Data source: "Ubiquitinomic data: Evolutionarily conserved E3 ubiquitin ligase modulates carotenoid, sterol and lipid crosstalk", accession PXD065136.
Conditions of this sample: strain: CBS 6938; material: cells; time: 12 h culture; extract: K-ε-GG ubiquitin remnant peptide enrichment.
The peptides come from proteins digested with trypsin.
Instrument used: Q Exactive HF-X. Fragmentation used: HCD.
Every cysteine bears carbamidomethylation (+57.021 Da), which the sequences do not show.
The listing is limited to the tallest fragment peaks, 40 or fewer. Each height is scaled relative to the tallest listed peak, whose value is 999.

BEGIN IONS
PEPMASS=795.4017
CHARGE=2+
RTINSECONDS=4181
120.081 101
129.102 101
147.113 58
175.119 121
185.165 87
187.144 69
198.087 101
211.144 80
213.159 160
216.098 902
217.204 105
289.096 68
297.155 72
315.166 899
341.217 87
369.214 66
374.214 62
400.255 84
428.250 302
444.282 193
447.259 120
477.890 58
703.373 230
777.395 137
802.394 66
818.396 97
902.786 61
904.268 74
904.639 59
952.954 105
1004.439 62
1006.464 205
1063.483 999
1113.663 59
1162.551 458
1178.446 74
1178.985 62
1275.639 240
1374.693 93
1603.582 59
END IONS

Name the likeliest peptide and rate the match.
SQVLVGGMDSIEQAR
Assignment confidence: very strong

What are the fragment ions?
{"y1": 175.12, "VL-CO internal": 185.17, "b2-H2O": 198.09, "VL internal": 213.16, "b2": 216.10, "b3-H2O": 297.16, "b3": 315.17, "QVL internal": 341.22, "y3": 374.21, "a4": 400.26, "b4": 428.25, "y6": 703.37, "y7": 818.40, "y9": 1006.46, "y10": 1063.48, "y11": 1162.55, "y12": 1275.64, "y13": 1374.69}

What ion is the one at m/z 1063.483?
The peak at m/z 1063.483 is the ion y10, which here means the last 10 residues (GGMDSIEQAR), charge 1+.

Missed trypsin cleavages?
Zero missed sites.